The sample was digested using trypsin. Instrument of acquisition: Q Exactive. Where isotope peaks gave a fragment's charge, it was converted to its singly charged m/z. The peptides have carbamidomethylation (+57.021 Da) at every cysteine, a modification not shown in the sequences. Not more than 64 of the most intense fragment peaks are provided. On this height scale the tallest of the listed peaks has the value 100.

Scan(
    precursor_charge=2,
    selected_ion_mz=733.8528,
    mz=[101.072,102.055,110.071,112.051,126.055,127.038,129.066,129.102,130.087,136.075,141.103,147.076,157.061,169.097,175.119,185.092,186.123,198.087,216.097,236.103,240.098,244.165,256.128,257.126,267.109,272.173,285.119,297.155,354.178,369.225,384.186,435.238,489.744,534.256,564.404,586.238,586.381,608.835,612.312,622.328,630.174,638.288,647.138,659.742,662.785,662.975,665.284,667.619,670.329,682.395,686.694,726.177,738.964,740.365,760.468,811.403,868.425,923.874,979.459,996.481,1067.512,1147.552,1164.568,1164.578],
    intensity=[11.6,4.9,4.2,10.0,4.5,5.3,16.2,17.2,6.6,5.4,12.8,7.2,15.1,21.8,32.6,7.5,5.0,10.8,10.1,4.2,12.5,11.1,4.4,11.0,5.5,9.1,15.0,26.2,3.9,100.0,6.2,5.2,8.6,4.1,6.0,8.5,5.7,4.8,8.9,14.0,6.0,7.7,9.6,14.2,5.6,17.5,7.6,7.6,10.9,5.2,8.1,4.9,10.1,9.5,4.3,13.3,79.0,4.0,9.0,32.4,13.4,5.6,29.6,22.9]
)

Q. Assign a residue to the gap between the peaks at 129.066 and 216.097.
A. The gap equals 87.031 and corresponds to serine (S), which has a residue mass of 87.032.

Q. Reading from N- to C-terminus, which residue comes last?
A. Arginine [R].

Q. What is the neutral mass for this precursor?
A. 1465.691 Da, i.e. (m/z − 1.00728) × 2.

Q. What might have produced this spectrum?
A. AGSSPAQGAQNEPPR (0.99)

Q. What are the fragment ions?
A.
a2	101.07
E immonium	102.06
b2	129.07
int. PA-CO	141.10
int. PA	169.10
y1	175.12
int. SP	185.09
b3-H2O	198.09
b3	216.10
int. SPA	256.13
y2	272.17
b4-H2O	285.12
int. PAQ	297.16
int. PAQG	354.18
y3	369.23
int. SPAQ	384.19
y9-H2O++	489.74
y10++	534.26
y5	612.31
b8-H2O	638.29
y6	740.37
y7	811.40
y8	868.43
y9-NH3	979.46
y9	996.48
y10	1067.51
y11-NH3	1147.55
y11	1164.58

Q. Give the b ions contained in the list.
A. b2 and b3.

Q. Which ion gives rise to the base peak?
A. Identity of m/z 369.225: y3 - the last 3 residues (PPR), charge 1+.